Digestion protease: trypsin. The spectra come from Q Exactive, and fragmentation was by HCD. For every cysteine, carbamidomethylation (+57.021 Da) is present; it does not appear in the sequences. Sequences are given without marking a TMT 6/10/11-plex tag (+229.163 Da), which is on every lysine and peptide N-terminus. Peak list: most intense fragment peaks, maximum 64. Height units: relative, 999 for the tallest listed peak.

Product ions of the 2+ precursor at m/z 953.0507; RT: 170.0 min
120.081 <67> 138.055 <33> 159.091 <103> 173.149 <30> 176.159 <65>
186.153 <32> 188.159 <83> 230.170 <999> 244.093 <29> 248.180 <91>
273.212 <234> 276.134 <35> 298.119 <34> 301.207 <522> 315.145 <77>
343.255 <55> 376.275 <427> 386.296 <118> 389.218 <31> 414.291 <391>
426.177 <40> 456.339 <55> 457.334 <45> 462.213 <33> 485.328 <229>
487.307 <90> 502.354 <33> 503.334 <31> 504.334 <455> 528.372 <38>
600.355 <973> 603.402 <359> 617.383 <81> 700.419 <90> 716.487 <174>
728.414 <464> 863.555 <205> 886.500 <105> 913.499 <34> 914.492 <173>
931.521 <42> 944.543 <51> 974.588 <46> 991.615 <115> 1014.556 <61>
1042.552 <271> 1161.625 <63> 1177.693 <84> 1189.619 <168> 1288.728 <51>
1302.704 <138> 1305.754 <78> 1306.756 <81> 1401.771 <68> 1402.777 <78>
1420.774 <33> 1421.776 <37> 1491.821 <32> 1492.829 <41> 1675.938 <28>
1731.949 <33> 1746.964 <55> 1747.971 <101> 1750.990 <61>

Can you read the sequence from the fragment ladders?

Neutral precursor mass: 1904.087 Da, from m/z 953.0507 at charge 2+.

Reading the y ions from the C-terminus, with water plus a proton (19.018) as the start:
y1 376.275: +357.257 = K(+229.16)
y2 504.334: +128.059 = Q
y3 603.402: +99.068 = V
y4 716.487: +113.085 = L/I
y5 863.555: +147.068 = F
y6 991.615: +128.060 = Q
y7 1177.693: +186.078 = W
y8 1305.754: +128.061 = Q
y9 1420.774: +115.020 = D
y10 1491.821: +71.047 = A
Going from the last y ion to the whole peptide (MH+): 413.27 = possibly A + L/I, after taking off the terminal +229.16 (order not shown)

b-ion series, N-terminus onward, starting at 1.007 (a proton):
b1 301.207: +300.200 = A with the terminal +229.16
b2 414.291: +113.084 = L/I
b3 485.328: +71.037 = A
b4 600.355: +115.027 = D
b5 728.414: +128.059 = Q
b6 914.492: +186.078 = W
b7 1042.552: +128.060 = Q
b8 1189.619: +147.067 = F
b9 1302.704: +113.085 = L/I
b10 1401.771: +99.067 = V
Step from the final b ion to the whole peptide (MH+ - H2O): 485.31 = possibly K(+229.16) + Q (order not shown)

The peptide comes out as ALADQWQFLVQK, calculated mass 1904.093 Da. The masses do not tell L from I, so that choice is not read from the ladders.

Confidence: secure, 99%
Identified fragments: 230.170 (tag ion), 600.355 (b4), 301.207 (b1), 728.414 (b5), 504.334 (y2), 376.275 (y1), 414.291 (b2), 603.402 (y3), 1042.552 (b7), 273.212 (a1), 485.328 (b3), 863.555 (y5), 716.487 (y4), 914.492 (b6), 1189.619 (b8), 1302.704 (b9), 386.296 (a2), 991.615 (y6), 886.500 (a6), 159.091 (Imm-W), 487.307 (y2-NH3), 700.419 (a5), 1177.693 (y7), 1306.756 (y8 iso1), 1402.777 (y9-H2O), 1305.754 (y8), 315.145 (int(QW)), 1401.771 (b10), 120.081 (Imm-F), 1161.625 (a8), 1014.556 (a7), 1288.728 (y8-NH3), 944.543 (parent-NH3++), 974.588 (y6-NH3), 457.334 (a3), 1492.829 (y10 iso1), 1421.776 (y9 iso1), 276.134 (int(QF)), 462.213 (int(WQF)), 1420.774 (y9), 1491.821 (y10), 389.218 (int(QFL)), 244.093 (int(DQ))